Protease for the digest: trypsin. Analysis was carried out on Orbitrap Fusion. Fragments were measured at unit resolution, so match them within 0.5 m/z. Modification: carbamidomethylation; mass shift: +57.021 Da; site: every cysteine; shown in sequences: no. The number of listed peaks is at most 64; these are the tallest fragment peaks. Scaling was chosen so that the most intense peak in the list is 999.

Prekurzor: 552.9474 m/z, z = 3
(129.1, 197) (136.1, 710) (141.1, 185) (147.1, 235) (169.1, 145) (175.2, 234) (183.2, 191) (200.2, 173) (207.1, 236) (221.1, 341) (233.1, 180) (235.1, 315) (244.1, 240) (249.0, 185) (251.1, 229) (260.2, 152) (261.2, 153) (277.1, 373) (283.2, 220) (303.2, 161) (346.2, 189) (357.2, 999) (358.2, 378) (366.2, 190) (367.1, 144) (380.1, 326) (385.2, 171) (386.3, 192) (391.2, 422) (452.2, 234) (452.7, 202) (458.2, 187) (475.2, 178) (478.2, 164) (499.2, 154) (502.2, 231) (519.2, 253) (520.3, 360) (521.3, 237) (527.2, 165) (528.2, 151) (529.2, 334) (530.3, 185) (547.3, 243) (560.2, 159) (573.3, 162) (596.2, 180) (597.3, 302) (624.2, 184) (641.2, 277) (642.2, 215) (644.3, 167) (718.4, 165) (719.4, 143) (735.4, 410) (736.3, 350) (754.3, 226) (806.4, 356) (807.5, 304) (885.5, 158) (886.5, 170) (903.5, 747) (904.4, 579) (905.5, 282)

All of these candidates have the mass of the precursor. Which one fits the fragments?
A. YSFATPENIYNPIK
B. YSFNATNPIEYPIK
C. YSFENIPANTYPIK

C, peptide YSFENIPANTYPIK.

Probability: 99%
Ion assignments: y1-H2O at 129.1 | immonium Y at 136.1 | y1 at 147.1 | b2-H2O at 233.1 | b2 at 251.1 | y2 at 260.2 | y3 at 357.2 | b3-H2O at 380.1 | y8++ at 452.2 | a4 at 499.2 | b9++ at 519.2 | y4 at 520.3 | b4 at 527.2 | p-H2O+++ at 547.3 | b5-NH3 at 624.2 | b5 at 641.2 | y6-NH3 at 718.4 | y6 at 735.4 | b6 at 754.3 | y7 at 806.4 | y8 at 903.5